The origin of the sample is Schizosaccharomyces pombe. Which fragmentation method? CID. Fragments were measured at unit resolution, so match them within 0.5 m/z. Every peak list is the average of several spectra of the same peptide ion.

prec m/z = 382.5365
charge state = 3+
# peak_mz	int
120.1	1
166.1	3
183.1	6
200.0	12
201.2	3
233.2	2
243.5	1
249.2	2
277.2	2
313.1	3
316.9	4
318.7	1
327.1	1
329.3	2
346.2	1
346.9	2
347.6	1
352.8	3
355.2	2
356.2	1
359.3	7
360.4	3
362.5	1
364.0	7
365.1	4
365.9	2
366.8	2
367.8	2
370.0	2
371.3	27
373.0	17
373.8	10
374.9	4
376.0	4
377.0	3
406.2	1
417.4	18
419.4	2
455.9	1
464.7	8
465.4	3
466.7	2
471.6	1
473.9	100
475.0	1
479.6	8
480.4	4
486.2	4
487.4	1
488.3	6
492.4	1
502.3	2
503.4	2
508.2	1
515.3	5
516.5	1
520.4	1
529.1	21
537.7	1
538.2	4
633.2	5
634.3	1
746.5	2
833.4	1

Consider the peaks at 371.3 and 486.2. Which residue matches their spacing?
Observed 114.9, residue mass 115.0, matched to aspartate (D).

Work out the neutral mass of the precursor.
It comes to 1144.588 Da, via (m/z − 1.00728) × 3.

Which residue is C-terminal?
K (lysine).

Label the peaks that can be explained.
371.3	y3
486.2	y4
633.2	y5
417.4	y7 2+
473.9	y8 2+
200.0	b2
313.1	b3
464.7	y8-H2O 2+
183.1	b2-NH3
529.1	y9-NH3 2+ or y9-H2O 2+
487.4	y4 13C
634.3	y5 13C

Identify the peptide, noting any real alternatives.
AQISIFDHSK
Estimated probability: 0.99
Alternative assignments: none found

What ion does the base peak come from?
Ion: y8 2+. m/z: 473.9. Corresponds to the last 8 residues (ISIFDHSK), charge 2+.

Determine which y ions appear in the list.
y3, y4, y5, y7 and y8.

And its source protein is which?
Ribosome biogenesis protein nsa1 (nsa1, O94698), residues 275 to 284.